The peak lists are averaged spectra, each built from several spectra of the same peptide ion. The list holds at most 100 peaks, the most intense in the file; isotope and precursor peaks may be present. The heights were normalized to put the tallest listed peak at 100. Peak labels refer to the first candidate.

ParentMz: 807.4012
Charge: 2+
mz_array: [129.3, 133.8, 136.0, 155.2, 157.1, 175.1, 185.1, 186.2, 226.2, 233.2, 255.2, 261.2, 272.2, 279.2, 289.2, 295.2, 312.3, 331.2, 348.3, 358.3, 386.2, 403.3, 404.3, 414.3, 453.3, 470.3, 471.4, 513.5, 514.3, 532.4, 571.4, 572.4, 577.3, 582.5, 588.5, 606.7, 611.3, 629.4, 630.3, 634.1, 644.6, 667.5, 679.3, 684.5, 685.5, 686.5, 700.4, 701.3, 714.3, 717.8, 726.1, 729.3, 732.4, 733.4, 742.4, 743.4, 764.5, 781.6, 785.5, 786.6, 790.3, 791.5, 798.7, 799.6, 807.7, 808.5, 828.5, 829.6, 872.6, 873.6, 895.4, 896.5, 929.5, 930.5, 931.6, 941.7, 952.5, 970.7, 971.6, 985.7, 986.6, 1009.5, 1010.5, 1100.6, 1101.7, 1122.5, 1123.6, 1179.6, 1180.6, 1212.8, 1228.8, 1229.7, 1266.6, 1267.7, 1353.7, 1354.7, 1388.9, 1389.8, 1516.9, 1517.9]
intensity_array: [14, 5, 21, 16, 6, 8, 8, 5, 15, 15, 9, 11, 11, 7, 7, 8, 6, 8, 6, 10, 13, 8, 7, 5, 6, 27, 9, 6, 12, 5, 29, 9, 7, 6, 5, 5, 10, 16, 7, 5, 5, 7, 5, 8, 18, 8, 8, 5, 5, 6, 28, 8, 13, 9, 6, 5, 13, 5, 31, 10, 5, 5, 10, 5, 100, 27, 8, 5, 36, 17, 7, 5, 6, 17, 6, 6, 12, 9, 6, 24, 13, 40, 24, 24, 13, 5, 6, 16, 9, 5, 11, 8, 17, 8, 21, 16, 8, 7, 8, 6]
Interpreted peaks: 175.1 (y1 +R), 272.2 (y2 +P), 470.3 (y4 +PT), 571.4 (y5 +T), 684.5 (y6 +I), 785.5 (y7 +T), 872.6 (y8 +S), 985.7 (y9 +L), 1100.6 (y10 +D), 1228.8 (y11 +Q), 1388.9 (y12 +C[+57.0215]), 1516.9 (y14 +GA), 155.2 (b2 +PG), 226.2 (b3 +A), 386.2 (b4 +C[+57.0215]), 514.3 (b5 +Q), 629.4 (b6 +D), 742.4 (b7 +L), 930.5 (b9 +ST), 255.2 (y2-NH3), 453.3 (y4-NH3), 667.5 (y6-NH3), 611.3 (b6-H2O), 358.3 (a4), 798.7 (precursor-H2O²⁺), 471.4 (y4 isotope), 572.4 (y5 isotope), 630.3 (b6 isotope), 786.6 (y7 isotope), 873.6 (y8 isotope), 931.6 (b9 isotope), 986.6 (y9 isotope), 1101.7 (y10 isotope), 1229.7 (y11 isotope), 1389.8 (y12 isotope), 1517.9 (y14 isotope)
Candidate sequences:
* PGAC[+57.0215]QDLSTITPTPR	0.99
Modifications: carbamidomethylation on C4 | Elemental formula: C67H112N20O24S | Theoretical neutral mass: 1612.7879 Da | Intensity explained: 40% | Bond coverage: 13 of 14 | Order taken from the database: P12-T13

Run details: Sample origin: Zea mays. Fragmentation used: HCD. Low-resolution MS/MS; allow 0.5 m/z on fragment masses.